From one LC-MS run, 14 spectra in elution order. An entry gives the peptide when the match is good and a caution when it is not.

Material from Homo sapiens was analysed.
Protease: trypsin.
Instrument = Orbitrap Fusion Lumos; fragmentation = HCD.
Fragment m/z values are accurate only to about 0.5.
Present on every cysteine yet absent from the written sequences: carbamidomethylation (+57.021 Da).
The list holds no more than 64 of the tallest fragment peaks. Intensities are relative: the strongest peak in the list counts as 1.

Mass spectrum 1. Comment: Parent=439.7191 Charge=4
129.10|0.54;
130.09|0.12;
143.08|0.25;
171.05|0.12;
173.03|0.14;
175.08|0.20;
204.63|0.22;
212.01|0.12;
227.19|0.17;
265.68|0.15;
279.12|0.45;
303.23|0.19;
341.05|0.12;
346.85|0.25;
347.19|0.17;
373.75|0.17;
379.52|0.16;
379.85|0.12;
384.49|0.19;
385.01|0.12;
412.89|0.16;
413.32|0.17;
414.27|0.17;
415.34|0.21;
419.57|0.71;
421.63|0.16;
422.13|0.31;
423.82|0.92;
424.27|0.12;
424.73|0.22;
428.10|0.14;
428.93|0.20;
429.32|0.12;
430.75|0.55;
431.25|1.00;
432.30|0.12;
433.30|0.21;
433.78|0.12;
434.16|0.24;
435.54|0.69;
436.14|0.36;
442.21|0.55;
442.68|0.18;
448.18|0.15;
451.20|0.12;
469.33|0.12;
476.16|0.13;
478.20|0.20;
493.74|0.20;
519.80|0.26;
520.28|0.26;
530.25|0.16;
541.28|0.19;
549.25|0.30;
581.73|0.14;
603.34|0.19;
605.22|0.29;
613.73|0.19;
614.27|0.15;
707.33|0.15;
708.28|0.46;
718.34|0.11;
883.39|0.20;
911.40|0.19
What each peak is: 175.08 y1 +R, 303.23 y2 +K, 431.25 y3 +Q, 530.25 y4 +V, 451.20 y7++ +NQE, 347.19 b2 +[Carbamyl]-RM[Oxidation], 476.16 b3 +E, 605.22 b4 +E, 718.34 b5 +L, 549.25 b8++ +HNQ, 613.73 b9++ +E, 414.27 y3-NH3, 448.18 a3, 519.80 y8++ or y12+++, 435.54 parent-H2O++++, 432.30 y3 M+1
Suggested sequence: [Carbamyl]-RM[Oxidation]EELHNQEVQKR (80%)

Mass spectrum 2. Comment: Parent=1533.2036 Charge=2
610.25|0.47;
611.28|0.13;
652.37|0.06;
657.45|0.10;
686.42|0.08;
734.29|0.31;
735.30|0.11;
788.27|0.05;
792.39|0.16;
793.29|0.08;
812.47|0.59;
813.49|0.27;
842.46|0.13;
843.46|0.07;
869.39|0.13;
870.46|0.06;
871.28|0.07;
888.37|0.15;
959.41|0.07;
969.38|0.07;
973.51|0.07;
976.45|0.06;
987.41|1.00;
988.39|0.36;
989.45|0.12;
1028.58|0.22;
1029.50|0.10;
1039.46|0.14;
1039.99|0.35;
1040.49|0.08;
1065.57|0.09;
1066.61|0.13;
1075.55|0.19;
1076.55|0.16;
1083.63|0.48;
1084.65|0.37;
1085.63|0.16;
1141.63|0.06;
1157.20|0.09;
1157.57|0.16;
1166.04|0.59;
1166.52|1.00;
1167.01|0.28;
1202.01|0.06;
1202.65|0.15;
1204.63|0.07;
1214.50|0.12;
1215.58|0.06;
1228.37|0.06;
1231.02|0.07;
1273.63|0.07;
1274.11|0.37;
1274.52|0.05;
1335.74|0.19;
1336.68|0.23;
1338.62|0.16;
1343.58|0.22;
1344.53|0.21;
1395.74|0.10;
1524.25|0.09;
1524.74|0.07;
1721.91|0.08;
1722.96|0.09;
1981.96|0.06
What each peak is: 686.42 y6, 842.46 y7 +R, 1028.58 y9 +GE, 1157.57 y10 +E, 1214.50 y11 +G, 1721.91 y17, 1039.99 y21++, 1166.52 y24++ +PGV, 1273.63 y27++ +SGA, 734.29 b7, 888.37 b9 +PG, 987.41 b10 +V, 1343.58 b14, 1157.20 y24-H2O++, 871.28 b9-NH3, 969.38 b10-H2O, 1066.61 b11-H2O, 959.41 a10, 735.30 b7 M+1, 843.46 y7 M+1, 988.39 b10 M+1, 1029.50 y9 M+1, 1215.58 y11 M+1, 1344.53 b14 M+1
Suggested sequence: MEEESGAPGVPSGN[Deamidated]GAPGPKGEGERPAQNEK at M+1 (90%)

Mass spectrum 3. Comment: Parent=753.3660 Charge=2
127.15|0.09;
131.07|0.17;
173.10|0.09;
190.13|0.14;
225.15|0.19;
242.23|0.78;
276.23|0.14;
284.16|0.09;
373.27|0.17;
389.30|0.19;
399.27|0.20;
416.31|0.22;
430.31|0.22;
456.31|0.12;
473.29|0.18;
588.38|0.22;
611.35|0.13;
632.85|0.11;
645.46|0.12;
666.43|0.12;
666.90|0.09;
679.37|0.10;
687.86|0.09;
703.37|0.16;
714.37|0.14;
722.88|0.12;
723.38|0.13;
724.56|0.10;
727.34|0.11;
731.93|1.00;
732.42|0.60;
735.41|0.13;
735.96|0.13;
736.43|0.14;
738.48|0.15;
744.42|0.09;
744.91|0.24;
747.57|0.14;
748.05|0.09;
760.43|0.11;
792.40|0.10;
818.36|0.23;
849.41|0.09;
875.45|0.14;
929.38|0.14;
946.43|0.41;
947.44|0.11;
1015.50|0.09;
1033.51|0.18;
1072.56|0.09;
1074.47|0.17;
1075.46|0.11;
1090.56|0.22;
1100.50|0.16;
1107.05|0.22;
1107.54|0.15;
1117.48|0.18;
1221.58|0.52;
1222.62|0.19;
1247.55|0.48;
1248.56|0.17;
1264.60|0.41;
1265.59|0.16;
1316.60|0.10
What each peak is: nothing assigned
Suggested sequence: not identified

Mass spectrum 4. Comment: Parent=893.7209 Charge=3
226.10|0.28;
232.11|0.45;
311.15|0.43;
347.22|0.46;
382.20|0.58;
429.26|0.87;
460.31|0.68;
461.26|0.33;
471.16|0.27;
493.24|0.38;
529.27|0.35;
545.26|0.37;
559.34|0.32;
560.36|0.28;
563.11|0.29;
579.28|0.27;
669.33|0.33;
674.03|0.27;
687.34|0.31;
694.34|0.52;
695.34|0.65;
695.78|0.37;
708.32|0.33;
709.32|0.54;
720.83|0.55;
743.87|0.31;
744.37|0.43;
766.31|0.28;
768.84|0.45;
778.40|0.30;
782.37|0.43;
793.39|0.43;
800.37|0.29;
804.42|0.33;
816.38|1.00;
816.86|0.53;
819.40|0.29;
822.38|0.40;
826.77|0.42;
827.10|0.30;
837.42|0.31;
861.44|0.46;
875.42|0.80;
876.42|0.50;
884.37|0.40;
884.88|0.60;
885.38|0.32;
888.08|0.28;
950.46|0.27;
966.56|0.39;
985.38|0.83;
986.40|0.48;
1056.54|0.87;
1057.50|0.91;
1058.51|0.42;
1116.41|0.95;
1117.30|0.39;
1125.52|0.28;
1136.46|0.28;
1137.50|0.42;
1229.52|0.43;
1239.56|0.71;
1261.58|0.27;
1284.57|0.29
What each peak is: 579.28 y4, 694.34 y5 +D, 822.38 y6 +Q, 985.38 y7 +Y, 1116.41 y8 +M, 1229.52 y9 +L, 720.83 y11++ +PN, 766.31 b6, 471.16 b8++ +SS, 1125.52 b10 +AN, 563.11 b10++, 1239.56 b11 +N, 782.37 b14++ +PNL, 888.08 parent-H2O+++, 986.40 y7 M+1, 1117.30 y8 M+1
Suggested sequence: SRYR[Deamidated]TTSSANNPNLMYQDECDR (60%); SR[Deamidated]YRTTSSANNPNLMYQDECDR (30%)
The peaks do not settle the modification site.

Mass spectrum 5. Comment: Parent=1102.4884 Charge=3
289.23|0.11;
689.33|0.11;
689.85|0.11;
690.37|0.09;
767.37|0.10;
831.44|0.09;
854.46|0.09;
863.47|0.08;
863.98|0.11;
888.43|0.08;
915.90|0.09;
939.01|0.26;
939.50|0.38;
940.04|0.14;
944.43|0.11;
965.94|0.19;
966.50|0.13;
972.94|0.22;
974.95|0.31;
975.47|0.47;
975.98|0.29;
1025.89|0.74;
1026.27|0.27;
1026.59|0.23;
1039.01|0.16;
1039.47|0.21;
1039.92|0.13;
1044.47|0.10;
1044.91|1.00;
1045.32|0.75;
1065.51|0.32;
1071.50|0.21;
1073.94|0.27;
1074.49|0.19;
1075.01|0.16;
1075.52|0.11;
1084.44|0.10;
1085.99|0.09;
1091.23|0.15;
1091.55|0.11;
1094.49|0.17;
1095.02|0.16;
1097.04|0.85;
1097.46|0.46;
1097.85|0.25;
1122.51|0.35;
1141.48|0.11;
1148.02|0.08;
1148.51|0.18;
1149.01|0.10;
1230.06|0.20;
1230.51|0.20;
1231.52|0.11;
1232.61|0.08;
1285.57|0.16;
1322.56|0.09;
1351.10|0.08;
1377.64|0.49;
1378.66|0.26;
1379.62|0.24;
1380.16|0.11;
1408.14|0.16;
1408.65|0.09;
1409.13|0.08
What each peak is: nothing assigned
Suggested sequence: not identified

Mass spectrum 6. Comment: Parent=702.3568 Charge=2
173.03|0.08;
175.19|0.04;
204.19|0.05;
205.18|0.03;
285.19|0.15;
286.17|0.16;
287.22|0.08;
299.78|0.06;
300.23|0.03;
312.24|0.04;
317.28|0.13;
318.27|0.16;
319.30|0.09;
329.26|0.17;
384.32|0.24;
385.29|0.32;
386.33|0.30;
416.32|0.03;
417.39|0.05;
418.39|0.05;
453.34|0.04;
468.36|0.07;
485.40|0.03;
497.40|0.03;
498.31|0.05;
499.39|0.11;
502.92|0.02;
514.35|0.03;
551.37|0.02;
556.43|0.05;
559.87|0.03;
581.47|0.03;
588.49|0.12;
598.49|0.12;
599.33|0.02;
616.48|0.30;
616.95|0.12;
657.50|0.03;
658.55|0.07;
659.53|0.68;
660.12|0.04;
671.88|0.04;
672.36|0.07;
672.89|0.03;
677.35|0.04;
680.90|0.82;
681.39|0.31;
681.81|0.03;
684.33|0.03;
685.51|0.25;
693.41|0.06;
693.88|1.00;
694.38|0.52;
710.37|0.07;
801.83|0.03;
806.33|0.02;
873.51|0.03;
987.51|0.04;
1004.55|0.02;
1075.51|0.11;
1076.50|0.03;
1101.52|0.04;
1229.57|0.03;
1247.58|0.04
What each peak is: 175.19 y1 +R, 329.26 y3 +PG, 485.40 y4 +R, 598.49 y5 +I, 299.78 y5++, 1004.55 y8 +NYE, 502.92 y8++, 559.87 y9++ +N, 616.48 y10++ +L, 173.03 b1 +[Carbamyl]-E, 286.17 b2 +L, 514.35 b4 +NN, 677.35 b5 +Y, 806.33 b6 +E, 1075.51 b8 +IR, 1229.57 b10 +PG, 312.24 y3-NH3, 468.36 y4-NH3, 581.47 y5-NH3, 710.37 y6-NH3, 873.51 y7-NH3, 987.51 y8-NH3, 1101.52 y9-NH3, 693.41 parent-H2O++, 599.33 y5 M+1, 1076.50 b8 M+1
Suggested sequence: [Carbamyl]-ELNNYEIRPGR (90%)

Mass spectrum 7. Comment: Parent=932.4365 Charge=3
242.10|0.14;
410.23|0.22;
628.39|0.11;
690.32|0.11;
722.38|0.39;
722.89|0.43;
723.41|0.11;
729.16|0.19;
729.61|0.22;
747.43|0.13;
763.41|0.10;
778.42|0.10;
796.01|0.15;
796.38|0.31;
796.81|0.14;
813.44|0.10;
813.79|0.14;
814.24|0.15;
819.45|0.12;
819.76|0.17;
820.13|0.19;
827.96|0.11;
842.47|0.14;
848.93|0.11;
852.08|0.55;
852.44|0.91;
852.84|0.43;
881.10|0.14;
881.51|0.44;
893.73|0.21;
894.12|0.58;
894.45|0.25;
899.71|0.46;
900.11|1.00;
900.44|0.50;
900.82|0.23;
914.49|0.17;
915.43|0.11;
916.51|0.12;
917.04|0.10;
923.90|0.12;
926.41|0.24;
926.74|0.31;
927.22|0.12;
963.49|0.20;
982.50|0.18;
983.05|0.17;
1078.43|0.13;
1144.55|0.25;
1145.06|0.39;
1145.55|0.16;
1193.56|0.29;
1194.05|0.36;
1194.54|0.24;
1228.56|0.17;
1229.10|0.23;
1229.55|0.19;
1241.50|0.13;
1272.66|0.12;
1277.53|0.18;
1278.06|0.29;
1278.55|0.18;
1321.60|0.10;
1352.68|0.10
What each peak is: 690.32 y6, 747.43 y7 +G, 963.49 y9 +SE, 1078.43 y10 +D, 1241.50 y11 +Y, 982.50 y17++, 1145.06 y20++ +ASS[Phospho], 1194.05 y21++ +P, 796.38 y21+++, 1229.10 y22++ +A, 1278.06 y23++ +P, 852.44 y23+++, 1321.60 y24++ +S, 881.51 y24+++, 242.10 b3 +GPS, 410.23 b5 +PA, 917.04 b17++, 1144.55 b22-H2O++ or y21-H3PO4++, 900.11 parent-H3PO4+++, 926.74 parent-H2O+++
Suggested sequence: GPSPAPASS[Phospho]PKREVLYDSEGLSGEER (80%); GPSPAPAS[Phospho]SPKREVLYDSEGLSGEER (10%)
The peaks do not settle the modification site.

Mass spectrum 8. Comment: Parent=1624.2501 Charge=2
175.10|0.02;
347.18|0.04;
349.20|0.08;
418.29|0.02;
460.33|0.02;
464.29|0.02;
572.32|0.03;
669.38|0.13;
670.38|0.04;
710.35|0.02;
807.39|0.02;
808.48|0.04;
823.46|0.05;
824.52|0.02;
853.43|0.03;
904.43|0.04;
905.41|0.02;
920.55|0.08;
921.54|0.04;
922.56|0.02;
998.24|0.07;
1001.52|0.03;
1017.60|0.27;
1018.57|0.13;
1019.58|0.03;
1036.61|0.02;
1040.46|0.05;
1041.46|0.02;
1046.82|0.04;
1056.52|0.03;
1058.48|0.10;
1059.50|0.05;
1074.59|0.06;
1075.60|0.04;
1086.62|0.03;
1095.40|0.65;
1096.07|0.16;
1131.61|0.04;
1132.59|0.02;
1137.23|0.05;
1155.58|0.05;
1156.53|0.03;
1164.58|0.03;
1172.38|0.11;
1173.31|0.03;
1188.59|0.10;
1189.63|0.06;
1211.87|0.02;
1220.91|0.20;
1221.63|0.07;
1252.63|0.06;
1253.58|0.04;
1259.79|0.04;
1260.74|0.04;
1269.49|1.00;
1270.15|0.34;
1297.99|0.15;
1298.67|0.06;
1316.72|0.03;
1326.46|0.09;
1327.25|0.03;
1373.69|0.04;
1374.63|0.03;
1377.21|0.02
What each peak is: 175.10 y1 +R, 347.18 y3 +GD, 418.29 y4 +A, 572.32 y6 +PG, 669.38 y7 +P, 823.46 y9 +PG, 920.55 y10 +P, 1017.60 y11 +P, 1074.59 y12 +G, 1131.61 y13 +G, 1188.59 y14 +G, 1259.79 y15 +A, 1316.72 y16 +G, 1373.69 y17 +G, 1095.40 y28++, 1172.38 y30++ +PG, 1220.91 y31++ +P, 1269.49 y32++ +P, 1297.99 y33++ +G, 1326.46 y34++ +G, 905.41 b9, 1059.50 b11 +PG, 1156.53 b12 +P, 1253.58 b13 +P, 1056.52 y12-H2O, 1298.67 y16-H2O, 1041.46 b11-H2O, 670.38 y7 M+1, 824.52 y9 M+1, 921.54 y10 M+1, 1018.57 y11 M+1, 1075.60 y12 M+1, 1132.59 y13 M+1, 1189.63 y14 M+1, 1374.63 y17 M+1
Suggested sequence: [Carbamyl]-SDYSTGGPPPGPPPPAGGGGGAGGAGGGPPPGPPGAGDR (70%)

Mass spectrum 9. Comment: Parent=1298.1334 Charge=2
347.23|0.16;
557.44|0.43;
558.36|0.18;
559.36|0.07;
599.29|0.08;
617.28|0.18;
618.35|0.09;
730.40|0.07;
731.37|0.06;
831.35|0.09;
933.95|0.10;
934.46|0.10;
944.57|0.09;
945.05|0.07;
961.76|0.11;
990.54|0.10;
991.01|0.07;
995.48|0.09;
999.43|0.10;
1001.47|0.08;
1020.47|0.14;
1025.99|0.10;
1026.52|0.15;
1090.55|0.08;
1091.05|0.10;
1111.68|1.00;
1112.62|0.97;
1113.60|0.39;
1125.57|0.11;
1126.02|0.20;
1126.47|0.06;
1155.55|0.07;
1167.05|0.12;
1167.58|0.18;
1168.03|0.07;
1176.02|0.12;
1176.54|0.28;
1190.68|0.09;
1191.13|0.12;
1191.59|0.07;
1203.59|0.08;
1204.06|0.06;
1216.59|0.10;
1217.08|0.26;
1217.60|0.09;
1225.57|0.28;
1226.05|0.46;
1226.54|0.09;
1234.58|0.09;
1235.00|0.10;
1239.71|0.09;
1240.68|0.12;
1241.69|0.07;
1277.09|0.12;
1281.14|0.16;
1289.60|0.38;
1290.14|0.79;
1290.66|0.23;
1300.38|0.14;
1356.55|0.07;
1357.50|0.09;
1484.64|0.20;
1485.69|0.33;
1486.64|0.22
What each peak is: 347.23 y3 +TVK, 557.44 y5 +PI, 1111.68 y11, 1239.71 y12 +K, 1090.55 y21++, 617.28 b6, 730.40 b7 +I, 831.35 b8 +T, 1356.55 b13, 1484.64 b14 +K, 599.29 b6-H2O, 558.36 y5 M+1, 618.35 b6 M+1
Suggested sequence: SEAEEAITSFN[Ammonia-loss]GHKPPGSSEPITVK (35%)

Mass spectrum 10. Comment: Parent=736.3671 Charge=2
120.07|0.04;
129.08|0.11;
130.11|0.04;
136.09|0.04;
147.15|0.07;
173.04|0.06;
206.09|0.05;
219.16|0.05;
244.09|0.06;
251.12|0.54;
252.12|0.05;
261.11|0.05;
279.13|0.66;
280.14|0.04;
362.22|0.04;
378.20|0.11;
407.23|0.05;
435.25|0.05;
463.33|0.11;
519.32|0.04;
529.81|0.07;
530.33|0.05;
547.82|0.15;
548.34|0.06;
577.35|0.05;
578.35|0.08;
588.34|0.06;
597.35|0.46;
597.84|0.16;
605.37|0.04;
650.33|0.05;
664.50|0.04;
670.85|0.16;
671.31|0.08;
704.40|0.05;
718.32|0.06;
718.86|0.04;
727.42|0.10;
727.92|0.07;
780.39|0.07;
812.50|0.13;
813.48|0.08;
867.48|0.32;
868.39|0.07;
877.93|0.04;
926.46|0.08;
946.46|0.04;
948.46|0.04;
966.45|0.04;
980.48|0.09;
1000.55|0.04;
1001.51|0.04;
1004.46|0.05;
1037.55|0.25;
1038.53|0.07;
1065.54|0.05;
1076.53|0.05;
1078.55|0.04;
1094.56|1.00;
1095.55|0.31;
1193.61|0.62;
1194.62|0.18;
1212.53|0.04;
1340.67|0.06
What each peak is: 147.15 y1 +K, 362.22 y3 +SK, 463.33 y4 +T, 578.35 y5 +D, 780.39 y6 +W[Oxidation], 867.48 y7 +S, 980.48 y8 +L, 1037.55 y9 +G, 519.32 y9++, 1094.56 y10 +G, 547.82 y10++, 1193.61 y11 +V, 597.35 y11++, 1340.67 y12 +F, 670.85 y12++, 279.13 b2 +MF, 378.20 b3 +V, 435.25 b4 +G, 605.37 b6 +GL, 129.08 y1-H2O, 1076.53 y10-H2O, 261.11 b2-H2O, 251.12 a2, 407.23 a4, 577.35 a6, 727.42 parent-H2O++, 120.07 Imm-F, 868.39 y7 M+1, 1038.53 y9 M+1, 1095.55 y10 M+1, 1194.62 y11 M+1
Suggested sequence: MFVGGLSW[Oxidation]DTSKK (75%)

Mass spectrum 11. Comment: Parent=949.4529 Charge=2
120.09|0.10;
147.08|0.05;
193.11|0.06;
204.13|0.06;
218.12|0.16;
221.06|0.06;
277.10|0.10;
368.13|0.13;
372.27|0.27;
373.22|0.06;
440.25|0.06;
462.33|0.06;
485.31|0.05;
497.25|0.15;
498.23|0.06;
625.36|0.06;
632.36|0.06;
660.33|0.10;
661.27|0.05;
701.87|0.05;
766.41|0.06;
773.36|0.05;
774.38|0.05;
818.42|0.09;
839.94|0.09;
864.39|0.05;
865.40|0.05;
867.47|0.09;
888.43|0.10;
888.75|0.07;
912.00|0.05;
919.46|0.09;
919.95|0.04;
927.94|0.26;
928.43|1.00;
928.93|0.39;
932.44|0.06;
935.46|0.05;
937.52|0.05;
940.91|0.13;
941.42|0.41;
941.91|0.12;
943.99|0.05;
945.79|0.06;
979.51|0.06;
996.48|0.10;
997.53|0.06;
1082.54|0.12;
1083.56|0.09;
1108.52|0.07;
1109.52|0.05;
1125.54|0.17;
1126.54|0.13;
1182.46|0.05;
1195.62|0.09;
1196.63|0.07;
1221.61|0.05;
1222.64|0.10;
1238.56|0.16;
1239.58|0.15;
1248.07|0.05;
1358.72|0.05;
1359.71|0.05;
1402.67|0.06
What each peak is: 147.08 y1 +K, 218.12 y2 +A, 462.33 y4 +SR[Deamidated], 625.36 y5 +Y, 867.47 y7 +NK, 996.48 y8 +E, 1125.54 y9 +E, 1238.56 y10 +I, 221.06 b2 +GY, 368.13 b3 +F, 497.25 b4 +E, 660.33 b5 +Y, 773.36 b6 +I, 979.51 y8-NH3, 1108.52 y9-NH3, 1221.61 y10-NH3, 193.11 a2, 632.36 a5, 941.42 parent-NH3++, 120.09 Imm-F, 498.23 b4 M+1, 661.27 b5 M+1, 997.53 y8 M+1, 1109.52 y9-NH3 M+1, 1126.54 y9 M+1, 1239.58 y10 M+1
Suggested sequence: GYFEYIEENKYSR[Deamidated]AK (85%)

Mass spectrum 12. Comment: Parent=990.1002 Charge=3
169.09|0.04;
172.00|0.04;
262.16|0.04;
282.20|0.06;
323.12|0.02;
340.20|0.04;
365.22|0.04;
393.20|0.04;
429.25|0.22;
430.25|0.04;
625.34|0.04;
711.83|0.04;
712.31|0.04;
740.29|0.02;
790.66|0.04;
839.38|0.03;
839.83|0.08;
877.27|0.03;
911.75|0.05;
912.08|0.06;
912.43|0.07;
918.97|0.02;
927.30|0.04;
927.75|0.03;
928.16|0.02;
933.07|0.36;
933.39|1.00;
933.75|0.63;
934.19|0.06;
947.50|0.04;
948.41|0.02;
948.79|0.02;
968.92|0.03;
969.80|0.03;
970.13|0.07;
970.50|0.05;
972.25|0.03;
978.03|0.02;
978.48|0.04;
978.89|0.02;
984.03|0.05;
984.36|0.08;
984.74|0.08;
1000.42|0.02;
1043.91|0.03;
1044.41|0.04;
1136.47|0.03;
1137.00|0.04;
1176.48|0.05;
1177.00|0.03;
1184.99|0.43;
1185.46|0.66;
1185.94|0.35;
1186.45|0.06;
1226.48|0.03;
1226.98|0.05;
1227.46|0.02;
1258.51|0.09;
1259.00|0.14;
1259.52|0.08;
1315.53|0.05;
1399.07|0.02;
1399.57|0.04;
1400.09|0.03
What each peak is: 262.16 y2 +SR, 625.34 y5 +FSE, 740.29 y6 +D, 711.83 y12++, 918.97 y16++, 1000.42 y17++ +Y, 1043.91 y18++ +S, 1136.47 y20++ +GQ, 1185.46 y21++ +P, 1259.00 y22++ +M[Oxidation], 1399.07 y25++ +PAI, 933.39 y25+++, 172.00 b1 +[Carbamyl]-Q, 340.20 b3 +PA, 323.12 b3-NH3, 984.36 parent-H2O+++
Suggested sequence: [Carbamyl]-QPAIM[Oxidation]PGQSYGLEDGSCSYKDFSESR (40%)

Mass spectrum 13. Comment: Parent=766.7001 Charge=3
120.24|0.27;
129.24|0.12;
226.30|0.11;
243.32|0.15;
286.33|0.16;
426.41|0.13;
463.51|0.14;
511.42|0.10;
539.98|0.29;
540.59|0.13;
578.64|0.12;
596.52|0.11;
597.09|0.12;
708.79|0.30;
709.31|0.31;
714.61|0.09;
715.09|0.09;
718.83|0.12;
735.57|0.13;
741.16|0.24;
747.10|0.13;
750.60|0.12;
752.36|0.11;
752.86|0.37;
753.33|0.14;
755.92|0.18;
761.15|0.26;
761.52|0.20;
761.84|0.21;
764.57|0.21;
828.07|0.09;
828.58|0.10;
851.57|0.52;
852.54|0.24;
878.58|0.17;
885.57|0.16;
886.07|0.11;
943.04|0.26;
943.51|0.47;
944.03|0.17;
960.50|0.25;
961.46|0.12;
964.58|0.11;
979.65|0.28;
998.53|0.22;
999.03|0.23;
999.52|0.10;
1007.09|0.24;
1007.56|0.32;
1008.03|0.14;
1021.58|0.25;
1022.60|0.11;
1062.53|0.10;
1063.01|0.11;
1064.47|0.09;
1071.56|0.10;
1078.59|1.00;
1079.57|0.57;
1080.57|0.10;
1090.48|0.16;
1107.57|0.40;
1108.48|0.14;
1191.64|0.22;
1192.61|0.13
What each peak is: 463.51 y4, 764.57 y6 +WD, 851.57 y7 +S, 426.41 y7++, 964.58 y8 +L, 1021.58 y9 +G, 1078.59 y10 +G, 539.98 y10++, 1191.64 y11 +I, 596.52 y11++, 735.57 y13++ +MF, 828.07 y15++ +GK, 885.57 y16++ +D, 943.04 y17++ +D, 1007.09 y18++ +Q, 714.61 y19+++ +Q, 286.33 b2 +[Carbamyl]-NQ, 960.50 b8, 1107.57 b9 +F, 129.24 y1-H2O, 1090.48 b9-NH3, 511.42 y9++ or b4-H2O, 761.15 parent-H2O+++, 120.24 Imm-F, 852.54 y7 M+1, 961.46 b8 M+1, 1022.60 y9 M+1, 1079.57 y10 M+1, 1108.48 b9 M+1, 1192.61 y11 M+1
Suggested sequence: [Carbamyl]-NQQDDGKMFIGGLSWDTSKK (55%)

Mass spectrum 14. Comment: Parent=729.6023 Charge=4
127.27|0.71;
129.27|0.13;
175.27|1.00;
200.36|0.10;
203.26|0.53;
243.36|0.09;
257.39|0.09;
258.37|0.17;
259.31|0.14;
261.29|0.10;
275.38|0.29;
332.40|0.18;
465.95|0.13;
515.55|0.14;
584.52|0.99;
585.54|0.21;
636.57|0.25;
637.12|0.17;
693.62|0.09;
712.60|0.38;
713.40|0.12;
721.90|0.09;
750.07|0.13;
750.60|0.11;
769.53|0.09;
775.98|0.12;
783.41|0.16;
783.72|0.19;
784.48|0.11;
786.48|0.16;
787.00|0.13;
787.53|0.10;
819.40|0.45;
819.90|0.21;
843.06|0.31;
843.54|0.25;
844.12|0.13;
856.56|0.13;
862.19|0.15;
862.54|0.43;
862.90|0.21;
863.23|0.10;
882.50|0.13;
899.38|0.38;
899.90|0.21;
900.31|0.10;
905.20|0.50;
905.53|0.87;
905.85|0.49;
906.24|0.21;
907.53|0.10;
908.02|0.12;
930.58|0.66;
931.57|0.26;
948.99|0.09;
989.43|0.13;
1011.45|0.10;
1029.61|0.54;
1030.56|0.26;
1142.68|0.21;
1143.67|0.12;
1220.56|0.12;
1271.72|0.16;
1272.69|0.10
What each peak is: 275.38 y2 +QK, 584.52 y5 +PPD, 712.60 y6 +K, 783.72 y7 +A, 930.58 y8 +F, 465.95 y8++, 1029.61 y9 +V, 515.55 y9++, 1142.68 y10 +I, 750.07 y13++ +NIE, 907.53 y16++ +EGE, 819.40 y22+++, 862.54 y23+++ +E, 905.53 y24+++ +E, 203.26 b2 +AM, 332.40 b3 +E, 989.43 b9, 129.27 y1-H2O, 257.39 y2-H2O, 258.37 y2-NH3, 175.27 a2, 843.06 y15++ or b23+++, 856.56 b8-H2O or y23-H2O+++, 1271.72 y11 or b12-NH3, 585.54 y5 M+1, 931.57 y8 M+1, 1030.56 y9 M+1, 1143.67 y10 M+1
Suggested sequence: AMEEMN[Ammonia-loss]GKDLEGENIEIVFAKPPDQK (65%)